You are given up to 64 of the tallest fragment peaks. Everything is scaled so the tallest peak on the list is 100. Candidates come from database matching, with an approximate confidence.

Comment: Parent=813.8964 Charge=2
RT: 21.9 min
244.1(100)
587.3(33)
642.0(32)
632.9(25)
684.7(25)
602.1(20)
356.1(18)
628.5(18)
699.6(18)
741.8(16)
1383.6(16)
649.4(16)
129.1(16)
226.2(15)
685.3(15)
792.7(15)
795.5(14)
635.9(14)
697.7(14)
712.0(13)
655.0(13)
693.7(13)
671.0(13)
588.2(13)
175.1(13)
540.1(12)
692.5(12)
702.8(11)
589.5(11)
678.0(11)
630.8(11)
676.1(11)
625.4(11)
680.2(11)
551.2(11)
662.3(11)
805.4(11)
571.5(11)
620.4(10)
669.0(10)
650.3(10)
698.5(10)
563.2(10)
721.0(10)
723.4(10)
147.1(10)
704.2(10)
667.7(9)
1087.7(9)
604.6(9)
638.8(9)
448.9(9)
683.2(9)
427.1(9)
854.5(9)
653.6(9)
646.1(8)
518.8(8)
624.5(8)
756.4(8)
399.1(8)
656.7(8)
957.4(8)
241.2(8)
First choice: (carb)-TNPALTDQNNRDPK, 0.90
Modified residues: carbamylation on the N-terminus; Theoretical neutral mass: 1625.7758 Da; Matched intensity: 28%; Backbone bonds with an ion: 7 of 13; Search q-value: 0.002; Source protein: DUF2147 domain-containing protein (HKX05_01780, A0A7Y7UP46); Position in protein: 56-69; Neutral mass: 1625.778 Da
Annotation: y1-H2O+ (129.1); y1+ (147.1); y2-H2O+ (226.2); b2-H2O+ (241.2); y2+ (244.1); b3+ (356.1); a4+ (399.1); b4+ (427.1); b5+ (540.1); y13++ (741.8); b7+ (756.4); y7-NH3+ (854.5); y9+ (1087.7); b12+ (1383.6)

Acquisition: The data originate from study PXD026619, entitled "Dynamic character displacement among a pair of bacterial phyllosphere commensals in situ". Organisms in this study: Rhizobium sp. Leaf68 and Sphingomonas sp. Leaf257. For digestion, trypsin was used. Fragmentation was carried out by HCD, with Orbitrap Fusion as the instrument. Expect fragment mass errors of up to 0.5 m/z.